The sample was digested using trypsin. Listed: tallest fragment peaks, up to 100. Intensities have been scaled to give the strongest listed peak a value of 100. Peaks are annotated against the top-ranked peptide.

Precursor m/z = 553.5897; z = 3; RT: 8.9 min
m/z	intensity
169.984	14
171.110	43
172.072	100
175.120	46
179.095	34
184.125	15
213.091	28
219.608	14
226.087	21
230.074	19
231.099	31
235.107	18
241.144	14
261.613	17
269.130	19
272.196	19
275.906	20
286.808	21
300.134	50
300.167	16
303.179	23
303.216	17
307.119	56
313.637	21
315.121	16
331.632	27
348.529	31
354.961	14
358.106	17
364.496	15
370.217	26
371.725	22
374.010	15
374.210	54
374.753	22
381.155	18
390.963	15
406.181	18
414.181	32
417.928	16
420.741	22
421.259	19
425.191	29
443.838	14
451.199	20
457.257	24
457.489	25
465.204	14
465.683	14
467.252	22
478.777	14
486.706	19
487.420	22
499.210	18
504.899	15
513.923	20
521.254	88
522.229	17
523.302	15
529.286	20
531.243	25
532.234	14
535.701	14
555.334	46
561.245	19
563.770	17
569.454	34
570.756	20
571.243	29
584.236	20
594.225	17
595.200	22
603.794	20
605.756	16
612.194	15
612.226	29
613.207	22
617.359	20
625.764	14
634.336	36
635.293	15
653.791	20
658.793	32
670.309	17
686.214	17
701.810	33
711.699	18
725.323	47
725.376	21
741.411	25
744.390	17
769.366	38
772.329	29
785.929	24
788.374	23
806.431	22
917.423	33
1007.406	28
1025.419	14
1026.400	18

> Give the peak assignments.
175.120 is y_1; 303.179 is y_2; 381.155 is b_3; 457.257 is y_4-CH4SO; 521.254 is y_4; 561.245 is b_10-NH3++; 595.200 is b_5-NH3; 612.226 is b_5; 634.336 is y_5; 788.374 is y_7-NH3; 917.423 is y_8-NH3; 1007.406 is b_9-H2O; 1025.419 is b_9

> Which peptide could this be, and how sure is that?
ENHAC(+57.02)IEGNIM(+15.99)AQR (prob. 99%)

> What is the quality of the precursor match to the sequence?
The theoretical value, m/z 553.5840, yields a relative error of +10.4 ppm.